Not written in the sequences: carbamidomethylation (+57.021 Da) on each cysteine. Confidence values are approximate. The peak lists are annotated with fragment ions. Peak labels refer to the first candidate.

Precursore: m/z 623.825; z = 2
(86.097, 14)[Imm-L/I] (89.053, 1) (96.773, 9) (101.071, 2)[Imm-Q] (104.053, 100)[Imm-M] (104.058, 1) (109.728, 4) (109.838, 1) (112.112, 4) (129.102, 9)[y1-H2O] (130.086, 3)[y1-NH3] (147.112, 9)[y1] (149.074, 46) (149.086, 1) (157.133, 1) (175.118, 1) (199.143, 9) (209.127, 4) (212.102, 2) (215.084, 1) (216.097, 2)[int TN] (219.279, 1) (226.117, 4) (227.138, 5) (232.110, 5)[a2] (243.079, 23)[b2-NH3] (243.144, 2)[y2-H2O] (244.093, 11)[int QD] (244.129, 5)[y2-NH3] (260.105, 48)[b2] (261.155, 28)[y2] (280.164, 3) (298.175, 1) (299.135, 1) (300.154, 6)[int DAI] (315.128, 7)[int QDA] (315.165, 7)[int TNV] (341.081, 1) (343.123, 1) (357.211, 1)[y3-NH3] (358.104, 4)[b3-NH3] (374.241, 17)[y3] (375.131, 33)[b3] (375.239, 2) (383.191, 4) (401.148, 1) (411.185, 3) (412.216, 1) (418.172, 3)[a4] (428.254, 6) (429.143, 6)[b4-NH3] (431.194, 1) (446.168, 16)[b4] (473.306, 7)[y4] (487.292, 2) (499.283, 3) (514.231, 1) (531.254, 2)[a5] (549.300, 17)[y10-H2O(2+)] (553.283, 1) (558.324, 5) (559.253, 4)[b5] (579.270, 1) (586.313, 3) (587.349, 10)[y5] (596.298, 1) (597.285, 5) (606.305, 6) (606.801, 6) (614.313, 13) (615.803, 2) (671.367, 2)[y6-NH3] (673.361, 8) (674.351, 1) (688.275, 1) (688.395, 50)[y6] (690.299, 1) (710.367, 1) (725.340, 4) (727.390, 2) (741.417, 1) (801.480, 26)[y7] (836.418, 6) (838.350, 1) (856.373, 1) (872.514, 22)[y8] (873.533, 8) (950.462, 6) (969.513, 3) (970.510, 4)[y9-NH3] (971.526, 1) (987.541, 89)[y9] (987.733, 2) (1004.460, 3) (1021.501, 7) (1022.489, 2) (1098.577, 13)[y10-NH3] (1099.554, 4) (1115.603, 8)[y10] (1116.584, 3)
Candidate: MQDAITNVINK
Reliability: very high, 99%
Modified residues: none
Monoisotopic mass: 1245.6387 Da
Explained intensity: 72%
Backbone bonds with an ion: 10 of 10
Precursor neutral mass: 1245.635 Da

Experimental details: Conditions of this sample: organism: Synechococcus; treatment: cyanophage infection. The protease used was trypsin. For these measurements the instrument was Q Exactive and fragmentation was done by HCD.